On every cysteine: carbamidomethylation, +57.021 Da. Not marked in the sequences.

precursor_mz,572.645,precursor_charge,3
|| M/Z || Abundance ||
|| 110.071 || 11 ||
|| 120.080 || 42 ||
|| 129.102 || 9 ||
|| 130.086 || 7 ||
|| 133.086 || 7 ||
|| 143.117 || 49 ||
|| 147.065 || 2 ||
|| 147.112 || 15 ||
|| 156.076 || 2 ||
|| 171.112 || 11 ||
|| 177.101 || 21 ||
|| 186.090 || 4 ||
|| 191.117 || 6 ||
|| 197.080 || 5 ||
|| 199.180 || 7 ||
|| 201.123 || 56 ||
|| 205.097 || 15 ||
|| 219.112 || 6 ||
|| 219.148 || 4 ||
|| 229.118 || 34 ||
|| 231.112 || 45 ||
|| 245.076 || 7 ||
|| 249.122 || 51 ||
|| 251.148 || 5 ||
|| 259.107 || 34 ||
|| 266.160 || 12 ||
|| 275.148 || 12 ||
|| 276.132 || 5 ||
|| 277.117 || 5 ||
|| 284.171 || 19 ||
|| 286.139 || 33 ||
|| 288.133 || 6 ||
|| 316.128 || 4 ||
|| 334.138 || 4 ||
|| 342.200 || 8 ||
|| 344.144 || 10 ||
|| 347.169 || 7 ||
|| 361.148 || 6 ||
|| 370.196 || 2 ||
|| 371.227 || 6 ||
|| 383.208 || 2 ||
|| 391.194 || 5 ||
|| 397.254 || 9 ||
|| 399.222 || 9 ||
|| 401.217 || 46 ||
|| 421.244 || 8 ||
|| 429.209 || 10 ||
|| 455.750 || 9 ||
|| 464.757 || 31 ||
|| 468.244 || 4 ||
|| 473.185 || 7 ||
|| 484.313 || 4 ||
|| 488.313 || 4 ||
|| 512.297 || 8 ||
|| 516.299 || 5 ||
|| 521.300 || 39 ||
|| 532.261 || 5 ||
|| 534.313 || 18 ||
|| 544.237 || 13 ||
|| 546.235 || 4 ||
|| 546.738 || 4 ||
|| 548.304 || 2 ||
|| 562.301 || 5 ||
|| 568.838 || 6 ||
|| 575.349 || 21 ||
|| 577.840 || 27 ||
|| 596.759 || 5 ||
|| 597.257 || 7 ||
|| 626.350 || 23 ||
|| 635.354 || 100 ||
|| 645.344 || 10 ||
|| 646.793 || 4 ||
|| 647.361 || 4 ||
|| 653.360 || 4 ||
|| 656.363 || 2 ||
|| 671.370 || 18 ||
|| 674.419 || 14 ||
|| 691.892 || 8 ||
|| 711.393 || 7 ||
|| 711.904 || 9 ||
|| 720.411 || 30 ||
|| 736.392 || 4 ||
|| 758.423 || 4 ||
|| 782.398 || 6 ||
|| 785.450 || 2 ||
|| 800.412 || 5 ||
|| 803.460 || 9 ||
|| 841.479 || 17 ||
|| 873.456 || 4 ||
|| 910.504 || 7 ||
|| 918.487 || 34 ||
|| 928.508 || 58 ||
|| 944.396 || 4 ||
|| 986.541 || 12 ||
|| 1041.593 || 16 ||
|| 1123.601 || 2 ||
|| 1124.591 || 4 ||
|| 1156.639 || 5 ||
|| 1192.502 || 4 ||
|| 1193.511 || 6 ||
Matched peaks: 147.112 -> y1 +K, 284.171 -> y2 +H, 397.254 -> y3 +L, 534.313 -> y4 +H, 671.370 -> y5 +H, 841.479 -> y7 +GL, 421.244 -> y7^2+, 928.508 -> y8 +S, 464.757 -> y8^2+, 1041.593 -> y9 +I, 521.300 -> y9^2+, 577.840 -> y10^2+ +L, 635.354 -> y11^2+ +D, 691.892 -> y12^2+ +I, 720.411 -> y13^2+ +G, 277.117 -> b2 +EF, 334.138 -> b3 +G, 129.102 -> y1-H2O, 130.086 -> y1-NH3, 266.160 -> y2-H2O, 516.299 -> y4-H2O, 910.504 -> y8-H2O, 455.750 -> y8-H2O^2+, 512.297 -> y9-H2O^2+, 568.838 -> y10-H2O^2+, 626.350 -> y11-H2O^2+, 259.107 -> b2-H2O, 316.128 -> b3-H2O, 429.209 -> b4-H2O, 544.237 -> b5-H2O, 249.122 -> a2, 143.117 -> internal GI-CO, 171.112 -> internal GI, 177.101 -> internal FG-CO, 201.123 -> internal IS, 205.097 -> internal FG, 229.118 -> internal ID, 251.148 -> internal LH, 286.139 -> internal GID, 342.200 -> internal IDL, 371.227 -> internal LISG, 399.222 -> internal GIDL, 110.071 -> H immonium, 120.080 -> F immonium
Hits:
#1 EFGIDLISGLHHLHK [very strong]
Modified residues: none
Share of listed intensity explained: 68%
Cleavages seen: 12 of 14
Organism: Homo sapiens
Observed mass: 1714.913 Da

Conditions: The sample originates from Homo sapiens. For digestion, trypsin was used. Ions fragmented via HCD.